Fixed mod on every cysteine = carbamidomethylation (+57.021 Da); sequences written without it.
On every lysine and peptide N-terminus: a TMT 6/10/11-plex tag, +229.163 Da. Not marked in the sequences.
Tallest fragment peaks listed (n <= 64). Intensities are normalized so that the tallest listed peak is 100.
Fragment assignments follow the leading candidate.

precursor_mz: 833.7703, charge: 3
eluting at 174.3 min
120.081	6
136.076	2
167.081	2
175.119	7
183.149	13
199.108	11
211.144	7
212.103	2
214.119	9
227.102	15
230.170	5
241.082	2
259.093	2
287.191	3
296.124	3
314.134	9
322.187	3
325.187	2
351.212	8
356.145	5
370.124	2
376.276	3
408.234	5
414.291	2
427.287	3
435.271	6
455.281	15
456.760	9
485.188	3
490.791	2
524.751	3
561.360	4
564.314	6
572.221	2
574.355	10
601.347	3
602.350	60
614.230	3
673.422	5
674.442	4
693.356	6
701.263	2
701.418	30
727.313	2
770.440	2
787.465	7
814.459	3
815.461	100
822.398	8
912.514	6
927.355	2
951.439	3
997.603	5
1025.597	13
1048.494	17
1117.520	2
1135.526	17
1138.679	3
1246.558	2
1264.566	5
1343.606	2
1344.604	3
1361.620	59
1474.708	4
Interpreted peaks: 175.12 (y1+ +R); 322.19 (y2+ +F); 435.27 (y3+ +L); 564.31 (y4+ +E); 693.36 (y5+ +E); 822.40 (y6+ +E); 951.44 (y7+ +E); 1048.49 (y8+ +P); 524.75 (y8++); 1135.53 (y9+ +S); 1264.57 (y10+ +E); 1361.62 (y11+ +P); 1474.71 (y12+ +I); 287.19 (b1+ +G); 455.28 (b3+ +PA); 602.35 (b4+ +F); 701.42 (b5+ +V); 815.46 (b6+ +N); 912.51 (b7+ +P); 1025.60 (b8+ +L); 1138.68 (b9+ +I); 1117.52 (y9-H2O+); 1246.56 (y10-H2O+); 1343.61 (y11-H2O+); 1344.60 (y11-NH3+); 427.29 (a3+); 574.36 (a4+); 673.42 (a5+); 787.47 (a6+); 997.60 (a8+); 183.15 (internal PL-CO); 199.11 (internal PE-CO); 211.14 (internal PL); 212.10 (internal NP); 214.12 (internal VN); 227.10 (internal PE); 241.08 (internal EE-H2O); 259.09 (internal EE); 296.12 (internal PES-H2O); 314.13 (internal PES); 325.19 (internal NPL); 356.15 (internal PEE); 485.19 (internal PEEE); 614.23 (internal PEEEE); 727.31 (internal PEEEEL); 120.08 (F immonium); 230.17 (cleaved tag)
Top candidate: GPAFVNPLIPESPEEEELFR 0.99
PTMs: only the fixed ones; Formula: C112[13C]4H176N25[15N]O35; Explained intensity: 90%; Cleavages seen: 18 of 19; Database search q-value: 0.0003; Source protein: Acyl-coenzyme A thioesterase 9, mitochondrial (ACOT9, Q9Y305); Species: Homo sapiens

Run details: Source species: Homo sapiens. Recorded for this sample: material: lung tissue; clinical group: never-smoker lung adenocarcinoma without EGFR or ALK alteration; extract: tryptic peptides, high-pH reversed-phase fraction, global proteome; fraction: 12. Digest: trypsin. Precursors were fragmented using HCD; instrument: Q Exactive.